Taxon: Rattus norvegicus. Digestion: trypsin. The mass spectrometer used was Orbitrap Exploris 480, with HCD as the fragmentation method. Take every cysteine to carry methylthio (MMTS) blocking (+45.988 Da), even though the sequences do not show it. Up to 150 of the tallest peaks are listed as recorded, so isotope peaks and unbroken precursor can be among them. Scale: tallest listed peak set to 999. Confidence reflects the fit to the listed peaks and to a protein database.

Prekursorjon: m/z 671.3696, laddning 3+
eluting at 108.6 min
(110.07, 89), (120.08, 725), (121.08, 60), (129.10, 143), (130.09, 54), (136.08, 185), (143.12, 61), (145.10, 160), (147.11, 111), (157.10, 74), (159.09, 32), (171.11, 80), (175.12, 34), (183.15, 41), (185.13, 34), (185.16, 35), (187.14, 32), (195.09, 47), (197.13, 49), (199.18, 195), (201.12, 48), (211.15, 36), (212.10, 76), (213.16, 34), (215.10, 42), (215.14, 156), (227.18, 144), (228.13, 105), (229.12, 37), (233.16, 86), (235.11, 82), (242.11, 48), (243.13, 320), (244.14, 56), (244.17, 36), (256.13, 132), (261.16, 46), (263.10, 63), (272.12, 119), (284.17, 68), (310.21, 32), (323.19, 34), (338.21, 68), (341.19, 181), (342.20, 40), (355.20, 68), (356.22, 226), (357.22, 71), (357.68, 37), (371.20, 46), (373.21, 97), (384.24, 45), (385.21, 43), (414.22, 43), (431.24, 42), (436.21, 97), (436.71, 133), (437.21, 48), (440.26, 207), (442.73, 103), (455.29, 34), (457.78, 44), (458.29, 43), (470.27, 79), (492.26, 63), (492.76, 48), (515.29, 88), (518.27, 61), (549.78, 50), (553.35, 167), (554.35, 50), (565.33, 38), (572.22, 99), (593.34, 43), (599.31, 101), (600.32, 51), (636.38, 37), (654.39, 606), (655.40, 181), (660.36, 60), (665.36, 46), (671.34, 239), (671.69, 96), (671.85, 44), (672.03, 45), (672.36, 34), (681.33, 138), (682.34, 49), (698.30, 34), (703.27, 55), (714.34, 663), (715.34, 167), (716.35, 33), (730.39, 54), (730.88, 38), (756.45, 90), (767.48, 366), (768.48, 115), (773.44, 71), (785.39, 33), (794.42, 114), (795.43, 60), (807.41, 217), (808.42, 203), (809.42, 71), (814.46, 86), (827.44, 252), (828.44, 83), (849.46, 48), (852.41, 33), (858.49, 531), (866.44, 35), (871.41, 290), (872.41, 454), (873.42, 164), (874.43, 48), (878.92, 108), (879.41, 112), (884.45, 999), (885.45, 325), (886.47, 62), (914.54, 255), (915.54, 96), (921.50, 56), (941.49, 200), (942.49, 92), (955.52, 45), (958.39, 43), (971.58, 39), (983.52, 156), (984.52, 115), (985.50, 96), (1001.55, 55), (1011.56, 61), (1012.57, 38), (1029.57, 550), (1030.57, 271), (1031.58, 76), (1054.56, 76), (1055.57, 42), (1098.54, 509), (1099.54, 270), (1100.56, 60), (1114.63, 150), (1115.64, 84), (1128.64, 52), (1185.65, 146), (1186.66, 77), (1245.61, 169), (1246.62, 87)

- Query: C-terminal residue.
  Lysine [K].

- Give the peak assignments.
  {"110.07": "Imm-H", "120.08": "b2-NH3++", "129.10": "y1-H2O", "130.09": "y1-NH3", "143.12": "internal LG-CO", "147.11": "y1", "157.10": "internal GV", "171.11": "internal LG", "185.16": "internal IV-CO", "187.14": "internal LT-CO", "195.09": "internal GH", "197.13": "internal LT-H2O", "201.12": "internal VE-CO", "213.16": "internal IV", "215.10": "internal VD", "215.14": "internal LT", "229.12": "internal VE", "233.16": "internal FL-CO", "235.11": "internal DF-CO", "261.16": "internal FL", "263.10": "internal DF", "272.12": "internal GVD", "284.17": "y2", "323.19": "y3-H2O", "341.19": "y3", "357.68": "b6++", "371.20": "b3", "384.24": "y7++", "385.21": "internal DLGV", "414.22": "b7++", "440.26": "y4", "442.73": "b8++", "457.78": "y8++", "470.27": "b4", "492.26": "b9++", "515.29": "y9++", "549.78": "b10++", "553.35": "y5", "554.35": "y5 13C", "593.34": "y11++", "599.31": "b5", "600.32": "b5 13C", "636.38": "y6-H2O", "654.39": "y6", "655.40": "y6 13C", "665.36": "prec-H2O+++", "714.34": "b6", "715.34": "b6 13C", "767.48": "y7", "768.48": "y7 13C", "866.44": "b8-H2O", "884.45": "b8", "885.45": "b8 13C", "914.54": "y8", "915.54": "y8 13C", "955.52": "a9", "983.52": "b9", "984.52": "b9 13C", "1011.56": "y9-H2O", "1012.57": "y9-H2O 13C", "1029.57": "y9", "1030.57": "y9 13C", "1031.58": "y9 13C2", "1098.54": "b10", "1099.54": "b10 13C", "1128.64": "y10", "1245.61": "b11", "1246.62": "b11 13C"}

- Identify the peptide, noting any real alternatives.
  RVDVEDLGVDFLTIVGHK
Certainty: almost certain